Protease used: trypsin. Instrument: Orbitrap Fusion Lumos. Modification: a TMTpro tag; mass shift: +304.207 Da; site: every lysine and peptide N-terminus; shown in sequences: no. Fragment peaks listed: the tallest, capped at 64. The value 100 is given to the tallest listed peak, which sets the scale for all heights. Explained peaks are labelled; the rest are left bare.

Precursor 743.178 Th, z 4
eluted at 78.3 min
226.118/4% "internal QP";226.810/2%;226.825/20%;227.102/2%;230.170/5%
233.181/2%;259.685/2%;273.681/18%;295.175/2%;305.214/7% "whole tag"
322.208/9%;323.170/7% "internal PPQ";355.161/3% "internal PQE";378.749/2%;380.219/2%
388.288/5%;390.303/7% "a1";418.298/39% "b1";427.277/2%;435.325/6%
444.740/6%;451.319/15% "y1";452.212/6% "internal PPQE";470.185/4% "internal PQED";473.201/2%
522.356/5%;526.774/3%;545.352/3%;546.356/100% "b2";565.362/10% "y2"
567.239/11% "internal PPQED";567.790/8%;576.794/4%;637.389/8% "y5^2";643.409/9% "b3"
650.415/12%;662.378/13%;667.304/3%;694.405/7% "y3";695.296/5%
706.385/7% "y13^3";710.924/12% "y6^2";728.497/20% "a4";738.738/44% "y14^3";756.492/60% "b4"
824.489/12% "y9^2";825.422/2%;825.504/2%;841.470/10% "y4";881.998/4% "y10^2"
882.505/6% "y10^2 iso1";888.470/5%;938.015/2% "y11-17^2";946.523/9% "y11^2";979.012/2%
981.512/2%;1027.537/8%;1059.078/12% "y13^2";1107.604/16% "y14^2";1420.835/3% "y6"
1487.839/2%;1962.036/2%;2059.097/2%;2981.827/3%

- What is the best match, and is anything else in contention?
  1. IQPLPPQEDGAVFKFENK	0.99